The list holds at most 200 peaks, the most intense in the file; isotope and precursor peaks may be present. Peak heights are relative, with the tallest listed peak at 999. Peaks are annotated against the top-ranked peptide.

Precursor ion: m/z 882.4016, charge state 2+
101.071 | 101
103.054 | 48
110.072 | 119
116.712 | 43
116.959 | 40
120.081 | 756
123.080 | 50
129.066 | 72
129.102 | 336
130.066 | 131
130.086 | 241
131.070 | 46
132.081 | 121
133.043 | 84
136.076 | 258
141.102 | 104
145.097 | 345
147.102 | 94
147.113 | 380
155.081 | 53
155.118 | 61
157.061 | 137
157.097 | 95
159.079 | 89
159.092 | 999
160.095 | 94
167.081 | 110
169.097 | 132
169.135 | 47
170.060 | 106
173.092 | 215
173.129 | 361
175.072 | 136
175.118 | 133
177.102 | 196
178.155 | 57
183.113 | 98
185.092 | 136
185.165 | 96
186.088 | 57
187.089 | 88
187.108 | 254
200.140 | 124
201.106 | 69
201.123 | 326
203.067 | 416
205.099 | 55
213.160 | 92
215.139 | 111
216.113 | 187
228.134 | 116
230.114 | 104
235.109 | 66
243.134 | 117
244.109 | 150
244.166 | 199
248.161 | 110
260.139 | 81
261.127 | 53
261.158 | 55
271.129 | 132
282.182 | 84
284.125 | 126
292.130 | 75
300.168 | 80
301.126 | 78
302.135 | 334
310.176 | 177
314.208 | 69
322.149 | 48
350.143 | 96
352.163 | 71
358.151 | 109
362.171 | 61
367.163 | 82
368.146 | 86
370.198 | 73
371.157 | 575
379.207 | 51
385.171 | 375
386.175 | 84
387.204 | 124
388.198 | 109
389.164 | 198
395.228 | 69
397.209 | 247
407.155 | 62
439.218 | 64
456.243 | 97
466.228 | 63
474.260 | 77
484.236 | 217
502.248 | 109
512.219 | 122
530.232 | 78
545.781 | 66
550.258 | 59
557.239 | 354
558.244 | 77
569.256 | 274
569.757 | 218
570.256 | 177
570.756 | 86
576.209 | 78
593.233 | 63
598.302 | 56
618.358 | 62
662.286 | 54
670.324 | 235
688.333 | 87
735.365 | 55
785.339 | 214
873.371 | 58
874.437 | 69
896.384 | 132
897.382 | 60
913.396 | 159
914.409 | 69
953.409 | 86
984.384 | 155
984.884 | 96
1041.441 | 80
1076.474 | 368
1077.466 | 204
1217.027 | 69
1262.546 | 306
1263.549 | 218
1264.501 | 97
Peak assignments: Q immonium = 101.071; y1-H2O = 129.102; y1-NH3 = 130.086; C(cam) immonium = 133.043; Y immonium = 136.076; y1 = 147.113; W immonium = 159.092; W immonium M+1 = 160.095; a2 = 175.072; b2 = 203.067; b3-H2O = 284.125; b3 = 302.135; y2 = 310.176; b4-H2O = 371.157; SLW internal = 387.204; b4 = 389.164; y3 = 397.209; YQD internal = 407.155; b5-H2O = 484.236; b5 = 502.248; y8-NH3^2+ = 530.232; y4 = 557.239; y4 M+1 = 558.244; WYQD internal = 593.233; y5 = 670.324; b6 = 688.333; y7-NH3 = 896.384; y7-NH3 M+1 = 897.382; y8 = 1076.474; y9 = 1262.546; y9 M+1 = 1263.549
Putative peptide: SDVSLWYQDLC(cam)SYK
Posterior probability: 99%
Monoisotopic mass: 1762.7872 Da; Intensity explained: 39%; Taxon: Salmo salar; Neutral mass: 1762.789 Da; Cleavage: one end was not made by the enzyme; Order not fixed by the main ion series: S1-D2, Y7-D9

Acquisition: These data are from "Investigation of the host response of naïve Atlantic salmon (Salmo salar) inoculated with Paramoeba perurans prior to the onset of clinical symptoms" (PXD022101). The material is from Salmo salar. Conditions of this sample: material: blood serum. The digest was prepared with trypsin. Instrument and fragmentation method: Q Exactive, HCD.